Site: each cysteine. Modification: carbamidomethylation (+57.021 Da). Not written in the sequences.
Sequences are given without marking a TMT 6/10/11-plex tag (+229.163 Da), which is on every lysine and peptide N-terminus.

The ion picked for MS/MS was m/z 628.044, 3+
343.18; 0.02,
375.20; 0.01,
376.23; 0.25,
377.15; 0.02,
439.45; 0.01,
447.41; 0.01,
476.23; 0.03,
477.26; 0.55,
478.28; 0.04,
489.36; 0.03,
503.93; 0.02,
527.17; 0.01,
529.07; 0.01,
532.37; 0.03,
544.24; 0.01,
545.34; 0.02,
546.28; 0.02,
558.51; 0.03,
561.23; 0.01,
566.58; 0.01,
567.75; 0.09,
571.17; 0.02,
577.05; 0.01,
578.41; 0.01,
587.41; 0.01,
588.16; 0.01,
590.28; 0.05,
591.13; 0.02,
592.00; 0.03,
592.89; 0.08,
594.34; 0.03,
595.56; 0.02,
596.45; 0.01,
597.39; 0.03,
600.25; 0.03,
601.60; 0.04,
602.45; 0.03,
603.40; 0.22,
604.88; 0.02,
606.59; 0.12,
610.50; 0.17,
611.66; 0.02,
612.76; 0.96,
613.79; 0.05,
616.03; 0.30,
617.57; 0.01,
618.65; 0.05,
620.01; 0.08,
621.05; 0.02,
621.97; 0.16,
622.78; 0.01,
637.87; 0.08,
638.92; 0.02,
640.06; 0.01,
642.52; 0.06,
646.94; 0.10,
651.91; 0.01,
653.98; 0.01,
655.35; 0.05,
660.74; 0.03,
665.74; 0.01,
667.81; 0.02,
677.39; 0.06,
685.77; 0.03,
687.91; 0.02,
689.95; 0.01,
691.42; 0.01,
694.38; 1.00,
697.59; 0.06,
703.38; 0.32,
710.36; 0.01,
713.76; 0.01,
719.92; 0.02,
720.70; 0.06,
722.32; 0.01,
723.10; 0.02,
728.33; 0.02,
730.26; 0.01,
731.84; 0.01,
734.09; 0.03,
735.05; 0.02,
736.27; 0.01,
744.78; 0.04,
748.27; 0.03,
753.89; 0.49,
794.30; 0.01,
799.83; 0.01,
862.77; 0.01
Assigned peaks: y1 +K (376.23), y2 +T (477.26), y3 +I (590.28), y4 +S (677.39), b1 +L (343.18), b10++ (567.75), b11++ +A (603.40), b12++ +S (646.94), b13++ +I (703.38), b14++ +T (753.89), b13-H2O++ or a5 (694.38), p-H2O+++ (621.97), y1 13C (377.15), y2 13C (478.28), y3 13C (591.13)
Proposed sequence: LPGQPNGLGAASITK 0.90
Modifications: only the fixed ones
Elemental formula: C78[13C]8H146N20[15N]2O24
Calculated monoisotopic mass: 1881.1089 Da
From protein: F-box/LRR-repeat protein 16 (Fbxl16, A2RT62)
Neutral mass: 1881.110 Da
Order not shown by the fragments: P2-A10

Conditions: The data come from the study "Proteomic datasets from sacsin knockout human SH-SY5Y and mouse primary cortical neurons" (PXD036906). Species of origin: Mus musculus. Proteins were proteolysed with trypsin. Dissociation method: CID. Fragment m/z values are accurate only to about 0.5.